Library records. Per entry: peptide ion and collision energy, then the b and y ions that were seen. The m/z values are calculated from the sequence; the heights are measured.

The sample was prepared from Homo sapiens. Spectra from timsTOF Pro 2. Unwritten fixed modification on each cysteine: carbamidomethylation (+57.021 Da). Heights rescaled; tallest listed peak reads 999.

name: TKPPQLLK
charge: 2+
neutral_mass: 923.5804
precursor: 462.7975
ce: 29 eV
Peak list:
695.445/999 = y6+
598.392/426 = y5+
424.255/172 = b4+
373.281/101 = y3+
552.314/66 = b5+
260.197/63 = y2+
230.150/53 = b2+
501.340/28 = y4+

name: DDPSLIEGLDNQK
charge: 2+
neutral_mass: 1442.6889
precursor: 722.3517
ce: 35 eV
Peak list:
803.389/999 = y7+
674.347/584 = y6+
916.473/509 = y8+
328.114/374 = b3+
641.314/359 = b6+
770.357/284 = b7+
528.230/281 = b5+
415.146/262 = b4+
504.241/240 = y4+
827.378/225 = b8+
617.325/217 = y5+
389.214/206 = y3+
940.462/153 = b9+
1116.589/127 = y10+
1029.557/97 = y9+
1169.532/94 = b11+
1213.642/82 = y11+
275.171/52 = y2+

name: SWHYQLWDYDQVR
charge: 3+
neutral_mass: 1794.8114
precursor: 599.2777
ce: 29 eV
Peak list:
702.299/999 = b5+
680.336/807 = y5+
574.241/724 = b4+
815.383/626 = b6+
795.363/615 = y6+
517.273/593 = y4+
340.672/505 = y5++
411.178/472 = b3+
351.653/340 = b5++
491.225/335 = y7++
981.442/335 = y7+
398.185/318 = y6++
402.246/291 = y3+
501.235/291 = b7++
558.749/285 = b8++
1116.490/258 = b8+
274.187/176 = y2+

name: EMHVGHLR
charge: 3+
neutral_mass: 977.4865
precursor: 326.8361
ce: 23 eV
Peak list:
241.645/999 = y4++
482.283/787 = y4+
581.352/752 = y5+
288.203/681 = y2+
425.262/564 = y3+
359.709/411 = y6++
718.411/141 = y6+

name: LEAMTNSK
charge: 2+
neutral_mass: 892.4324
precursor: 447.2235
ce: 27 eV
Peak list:
651.313/999 = y6+
348.188/779 = y3+
780.356/715 = y7+
449.235/604 = y4+
580.276/360 = y5+
234.145/354 = y2+
243.134/256 = b2+